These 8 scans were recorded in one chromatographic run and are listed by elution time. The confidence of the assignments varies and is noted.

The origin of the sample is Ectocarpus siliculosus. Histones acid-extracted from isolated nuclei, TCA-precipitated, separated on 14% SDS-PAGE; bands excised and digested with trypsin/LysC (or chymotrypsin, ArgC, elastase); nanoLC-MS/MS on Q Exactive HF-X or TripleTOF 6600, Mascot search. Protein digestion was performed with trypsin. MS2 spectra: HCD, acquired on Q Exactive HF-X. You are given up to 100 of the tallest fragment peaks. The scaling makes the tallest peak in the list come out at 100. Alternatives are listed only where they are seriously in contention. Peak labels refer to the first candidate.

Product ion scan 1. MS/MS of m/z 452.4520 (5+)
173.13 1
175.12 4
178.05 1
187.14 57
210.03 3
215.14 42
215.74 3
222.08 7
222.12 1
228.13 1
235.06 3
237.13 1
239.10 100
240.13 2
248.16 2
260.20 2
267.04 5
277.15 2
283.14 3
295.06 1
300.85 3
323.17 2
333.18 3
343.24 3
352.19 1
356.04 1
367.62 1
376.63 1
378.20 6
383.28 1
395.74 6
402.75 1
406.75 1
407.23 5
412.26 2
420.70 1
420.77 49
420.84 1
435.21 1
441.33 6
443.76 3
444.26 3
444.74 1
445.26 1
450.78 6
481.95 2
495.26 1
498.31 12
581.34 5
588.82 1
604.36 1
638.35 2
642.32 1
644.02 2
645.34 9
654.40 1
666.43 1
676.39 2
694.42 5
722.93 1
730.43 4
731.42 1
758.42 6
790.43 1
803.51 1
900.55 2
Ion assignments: 248.16 y2, 803.51 y7, 900.55 y8, 450.78 y8 2+, 300.85 y8 3+, 604.36 y11 2+, 481.95 y13 3+, 644.02 y18 3+, 343.24 y3-H2O, 240.13 b2-H2O
Sequence: EKAN(deam)GNTVHVGIHPSKVQITK
Certainty: very weak
Alternatives: EKANGN(deam)TVHVGIHPSKVQITK - very weak
Precursor neutral mass: 2257.224 Da

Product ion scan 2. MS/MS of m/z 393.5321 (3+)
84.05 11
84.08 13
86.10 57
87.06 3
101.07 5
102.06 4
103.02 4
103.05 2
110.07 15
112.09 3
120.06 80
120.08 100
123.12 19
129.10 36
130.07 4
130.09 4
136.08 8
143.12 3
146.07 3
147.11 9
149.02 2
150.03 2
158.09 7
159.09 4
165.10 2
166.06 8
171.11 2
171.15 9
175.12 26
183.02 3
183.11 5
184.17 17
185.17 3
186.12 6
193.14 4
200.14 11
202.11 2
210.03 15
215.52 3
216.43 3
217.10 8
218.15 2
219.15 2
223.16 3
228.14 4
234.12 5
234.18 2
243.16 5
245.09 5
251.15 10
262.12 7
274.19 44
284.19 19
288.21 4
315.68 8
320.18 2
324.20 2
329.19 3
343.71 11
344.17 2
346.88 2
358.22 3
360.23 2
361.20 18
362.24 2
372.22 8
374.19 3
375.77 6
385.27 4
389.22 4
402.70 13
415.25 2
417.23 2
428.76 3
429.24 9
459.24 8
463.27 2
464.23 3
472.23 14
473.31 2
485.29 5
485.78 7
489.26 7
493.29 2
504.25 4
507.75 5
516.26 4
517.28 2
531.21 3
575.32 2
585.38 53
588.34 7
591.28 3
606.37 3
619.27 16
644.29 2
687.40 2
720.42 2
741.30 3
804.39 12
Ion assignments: 175.12 y1, 274.19 y2, 389.22 y3, 504.25 y4, 619.27 y5, 374.19 y6 2+, 804.39 y7, 402.70 y7 2+, 459.24 y8 2+, 516.26 y9 2+, 262.12 b2, 158.09 y1-NH3, 507.75 y9-NH3 2+, 245.09 b2-NH3, 234.12 a2, 84.08 immonium K-NH3, 86.10 immonium L/I, 87.06 immonium N, 112.09 immonium R-NH3, 120.08 immonium F
Sequence: FNLGKDDDVR
Certainty: very strong
Cleavages seen: 9 of 9
Precursor neutral mass: 1177.574 Da
Cleavage: one end was not made by the enzyme

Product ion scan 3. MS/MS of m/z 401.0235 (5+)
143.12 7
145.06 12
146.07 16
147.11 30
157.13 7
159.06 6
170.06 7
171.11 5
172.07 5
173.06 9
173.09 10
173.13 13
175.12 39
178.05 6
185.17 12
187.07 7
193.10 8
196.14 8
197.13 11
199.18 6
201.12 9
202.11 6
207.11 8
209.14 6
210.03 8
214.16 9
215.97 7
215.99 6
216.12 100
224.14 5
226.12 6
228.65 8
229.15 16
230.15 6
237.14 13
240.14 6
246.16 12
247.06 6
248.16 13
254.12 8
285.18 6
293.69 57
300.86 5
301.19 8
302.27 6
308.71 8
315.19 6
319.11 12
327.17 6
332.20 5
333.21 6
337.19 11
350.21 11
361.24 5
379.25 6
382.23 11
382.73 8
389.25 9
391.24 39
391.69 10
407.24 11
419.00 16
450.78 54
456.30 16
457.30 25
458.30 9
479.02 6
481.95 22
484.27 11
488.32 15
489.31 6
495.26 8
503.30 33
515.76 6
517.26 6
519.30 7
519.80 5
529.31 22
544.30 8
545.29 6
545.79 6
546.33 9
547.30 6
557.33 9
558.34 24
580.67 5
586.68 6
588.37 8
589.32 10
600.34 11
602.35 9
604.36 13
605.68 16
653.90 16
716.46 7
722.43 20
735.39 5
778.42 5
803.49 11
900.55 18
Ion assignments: 147.11 y1, 248.16 y2, 361.24 y3, 489.31 y4, 588.37 y5, 716.46 y6, 803.49 y7, 900.55 y8, 450.78 y8 2+, 300.86 y8 3+, 519.30 y9 2+, 604.36 y11 2+, 653.90 y12 2+, 722.43 y13 2+, 481.95 y13 3+, 586.68 y16 3+, 605.68 y17 3+, 187.07 b2, 230.15 y2-H2O, 407.24 HVGI internal
Sequence: AN(deam)GNTVHVGIHPSKVQITK
Certainty: strong
Cleavages seen: 14 of 18
Precursor neutral mass: 2000.081 Da

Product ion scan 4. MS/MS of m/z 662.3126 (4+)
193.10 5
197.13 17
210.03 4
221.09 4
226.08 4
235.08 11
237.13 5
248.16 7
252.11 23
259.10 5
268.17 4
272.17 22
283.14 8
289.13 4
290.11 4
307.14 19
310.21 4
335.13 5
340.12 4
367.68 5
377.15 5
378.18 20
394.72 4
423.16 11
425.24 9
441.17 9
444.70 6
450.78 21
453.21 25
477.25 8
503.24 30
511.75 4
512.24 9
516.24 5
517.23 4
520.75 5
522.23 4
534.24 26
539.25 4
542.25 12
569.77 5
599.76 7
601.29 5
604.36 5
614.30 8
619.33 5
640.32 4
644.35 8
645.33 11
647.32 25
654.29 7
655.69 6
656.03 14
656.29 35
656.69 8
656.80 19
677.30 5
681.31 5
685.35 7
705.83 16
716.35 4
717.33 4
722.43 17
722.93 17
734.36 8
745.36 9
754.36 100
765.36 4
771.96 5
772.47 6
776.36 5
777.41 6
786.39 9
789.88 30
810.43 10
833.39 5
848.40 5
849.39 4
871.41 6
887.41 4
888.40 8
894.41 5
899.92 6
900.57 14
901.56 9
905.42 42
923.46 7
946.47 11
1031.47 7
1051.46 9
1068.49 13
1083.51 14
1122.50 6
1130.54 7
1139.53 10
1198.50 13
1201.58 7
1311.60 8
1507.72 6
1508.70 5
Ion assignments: 307.14 y2, 378.18 y3, 477.25 y4, 614.30 y5, 685.35 y6, 786.39 y7, 923.46 y8, 542.25 y9 2+, 1198.50 y10, 599.76 y10 2+, 1311.60 y11, 705.83 y12 2+, 1507.72 y13, 754.36 y13 2+, 503.24 y13 3+, 789.88 y14 2+, 871.41 y15 2+, 899.92 y16 2+, 252.11 b2, 534.24 b5, 647.32 b6, 734.36 b7, 367.68 b7 2+, 848.40 b8, 905.42 b9, 453.21 b9 2+, 1068.49 b10, 1139.53 b11, 289.13 y2-H2O, 290.11 y2-NH3, 745.36 y13-H2O 2+, 235.08 b2-NH3, 716.35 b7-H2O, 717.33 b7-NH3, 887.41 b9-H2O, 888.40 b9-NH3, 444.70 b9-NH3 2+, 1051.46 b10-NH3, 1122.50 b11-NH3, 619.33 a6, 193.10 GY-CO internal, 197.13 PV internal, 221.09 GY internal, 237.13 HV internal, 259.10 SNG internal, 268.17 APV internal, 283.14 PGQ internal, 310.21 PVL internal, 335.13 NGY internal, 425.24 PVLD internal
Sequence: NHPGQISNGYAPVLDC(cam)HTAHVAC(cam)K
Certainty: very strong
Cleavages seen: 19 of 23
Precursor neutral mass: 2645.221 Da
Cleavage: one end was not made by the enzyme

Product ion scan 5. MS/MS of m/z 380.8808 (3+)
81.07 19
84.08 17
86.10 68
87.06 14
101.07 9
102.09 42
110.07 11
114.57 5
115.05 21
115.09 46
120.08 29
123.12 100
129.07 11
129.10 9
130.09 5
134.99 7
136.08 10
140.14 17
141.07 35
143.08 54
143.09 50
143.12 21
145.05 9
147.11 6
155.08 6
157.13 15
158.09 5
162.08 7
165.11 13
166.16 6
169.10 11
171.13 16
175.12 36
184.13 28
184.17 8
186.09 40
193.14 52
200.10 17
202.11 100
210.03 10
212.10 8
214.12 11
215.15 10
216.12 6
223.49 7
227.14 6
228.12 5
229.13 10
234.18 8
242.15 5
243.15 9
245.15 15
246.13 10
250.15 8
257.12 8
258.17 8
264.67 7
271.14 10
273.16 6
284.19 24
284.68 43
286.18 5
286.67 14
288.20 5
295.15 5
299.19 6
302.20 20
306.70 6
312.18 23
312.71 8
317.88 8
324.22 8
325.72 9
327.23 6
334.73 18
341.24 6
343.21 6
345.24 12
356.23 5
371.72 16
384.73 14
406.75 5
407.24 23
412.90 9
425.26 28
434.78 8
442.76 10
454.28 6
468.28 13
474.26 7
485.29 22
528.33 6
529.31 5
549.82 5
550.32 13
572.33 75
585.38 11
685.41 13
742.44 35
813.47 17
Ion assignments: 175.12 y1, 312.18 y2, 425.26 y3, 572.33 y4, 286.67 y4 2+, 343.21 y5 2+, 742.44 y6, 371.72 y6 2+, 813.47 y7, 407.24 y7 2+, 442.76 y8 2+, 115.05 b2, 186.09 b3, 257.12 b4, 295.15 y2-NH3, 87.06 a2, 158.09 a3, 229.13 a4, 200.10 GAA internal, 214.12 AAA internal, 242.15 AGI internal, 271.14 GAAA internal, 86.10 immonium L/I, 110.07 immonium H, 120.08 immonium F
Sequence: GGAAAAGIFLHR
Certainty: very strong
Cleavages seen: 10 of 11
Precursor neutral mass: 1139.621 Da
Cleavage: one end was not made by the enzyme

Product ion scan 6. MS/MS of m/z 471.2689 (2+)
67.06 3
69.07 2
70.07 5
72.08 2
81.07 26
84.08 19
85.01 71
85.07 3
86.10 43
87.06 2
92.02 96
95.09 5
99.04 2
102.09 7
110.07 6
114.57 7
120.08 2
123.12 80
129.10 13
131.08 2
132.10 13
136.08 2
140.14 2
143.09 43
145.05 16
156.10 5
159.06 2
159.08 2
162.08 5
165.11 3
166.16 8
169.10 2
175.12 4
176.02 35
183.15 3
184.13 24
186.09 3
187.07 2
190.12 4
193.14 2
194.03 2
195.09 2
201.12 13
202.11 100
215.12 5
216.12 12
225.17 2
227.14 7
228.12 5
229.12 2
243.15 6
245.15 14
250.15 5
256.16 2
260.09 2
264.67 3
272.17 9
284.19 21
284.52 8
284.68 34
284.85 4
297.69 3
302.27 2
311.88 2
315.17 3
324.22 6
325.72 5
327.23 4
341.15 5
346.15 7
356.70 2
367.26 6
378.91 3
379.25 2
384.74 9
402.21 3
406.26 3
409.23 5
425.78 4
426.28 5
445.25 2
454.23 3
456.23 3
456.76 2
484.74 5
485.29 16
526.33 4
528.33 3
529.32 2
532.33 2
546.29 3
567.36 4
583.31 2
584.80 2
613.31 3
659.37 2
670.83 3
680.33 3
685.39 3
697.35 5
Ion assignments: none
Sequence: none found
Precursor neutral mass: 940.523 Da

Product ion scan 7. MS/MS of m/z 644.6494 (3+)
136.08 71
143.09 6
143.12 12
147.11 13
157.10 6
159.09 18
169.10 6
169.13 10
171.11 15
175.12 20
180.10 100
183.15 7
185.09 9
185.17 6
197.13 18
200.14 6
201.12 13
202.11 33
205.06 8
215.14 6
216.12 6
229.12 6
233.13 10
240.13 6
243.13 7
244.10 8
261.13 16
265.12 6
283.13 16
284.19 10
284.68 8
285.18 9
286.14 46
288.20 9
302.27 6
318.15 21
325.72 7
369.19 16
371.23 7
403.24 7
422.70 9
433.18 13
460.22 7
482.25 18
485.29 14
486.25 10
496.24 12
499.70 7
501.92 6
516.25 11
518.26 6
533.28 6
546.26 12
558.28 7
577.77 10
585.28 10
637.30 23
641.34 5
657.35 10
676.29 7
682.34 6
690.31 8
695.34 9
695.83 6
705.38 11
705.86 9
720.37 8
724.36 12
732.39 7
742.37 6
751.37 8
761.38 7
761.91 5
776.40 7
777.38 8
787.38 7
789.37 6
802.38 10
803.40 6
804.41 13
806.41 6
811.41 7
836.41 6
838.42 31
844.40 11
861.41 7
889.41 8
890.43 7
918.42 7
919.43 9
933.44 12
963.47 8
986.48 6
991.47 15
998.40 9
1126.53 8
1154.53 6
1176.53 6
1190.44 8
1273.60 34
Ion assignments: 283.13 y2, 838.42 y7, 1176.53 y11, 1273.60 y12, 637.30 y12 2+, 751.37 y14 2+, 836.41 y16 2+, 261.13 b2, 318.15 b3, 546.26 b5, 265.12 y2-H2O, 197.13 b2-CH4SO, 641.34 b6-H2O, 233.13 a2, 518.26 a5, 286.14 GLD internal, 433.18 M(ox)GLD internal, 136.08 immonium Y
Sequence: IM(ox)GLDLPSGGHLTHGFYT
Certainty: strong
Cleavages seen: 8 of 17
Precursor neutral mass: 1930.926 Da
Cleavage: one end was not made by the enzyme

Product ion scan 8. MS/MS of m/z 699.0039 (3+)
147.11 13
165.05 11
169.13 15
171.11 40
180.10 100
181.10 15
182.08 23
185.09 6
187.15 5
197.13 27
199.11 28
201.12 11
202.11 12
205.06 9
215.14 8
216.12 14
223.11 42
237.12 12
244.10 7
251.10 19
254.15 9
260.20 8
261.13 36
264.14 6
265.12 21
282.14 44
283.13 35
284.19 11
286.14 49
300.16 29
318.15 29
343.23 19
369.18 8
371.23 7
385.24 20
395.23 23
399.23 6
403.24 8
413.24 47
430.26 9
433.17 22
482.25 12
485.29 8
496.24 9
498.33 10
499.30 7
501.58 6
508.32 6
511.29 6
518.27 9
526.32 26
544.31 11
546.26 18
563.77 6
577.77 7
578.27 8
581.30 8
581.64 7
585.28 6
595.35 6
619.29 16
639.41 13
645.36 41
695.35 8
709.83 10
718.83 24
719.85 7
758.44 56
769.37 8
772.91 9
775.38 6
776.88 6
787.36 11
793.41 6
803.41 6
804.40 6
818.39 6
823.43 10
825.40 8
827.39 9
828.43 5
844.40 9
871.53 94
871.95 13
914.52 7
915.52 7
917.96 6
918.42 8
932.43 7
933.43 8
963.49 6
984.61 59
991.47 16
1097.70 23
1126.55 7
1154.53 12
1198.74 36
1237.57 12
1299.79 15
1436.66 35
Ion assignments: 182.08 y1, 283.13 y2, 1436.66 y13, 718.83 y13 2+, 775.38 y14 2+, 991.47 y18 2+, 261.13 b2, 318.15 b3, 546.26 b5, 825.40 b16 2+, 265.12 y2-H2O, 709.83 y13-H2O 2+, 197.13 b2-CH4SO, 254.15 b3-CH4SO, 595.35 b6-CH4SO, 518.27 a5
Sequence: IM(ox)GLDLPSGGHLTHGFYTY
Certainty: strong
Cleavages seen: 8 of 18
Precursor neutral mass: 2093.990 Da
Cleavage: one end was not made by the enzyme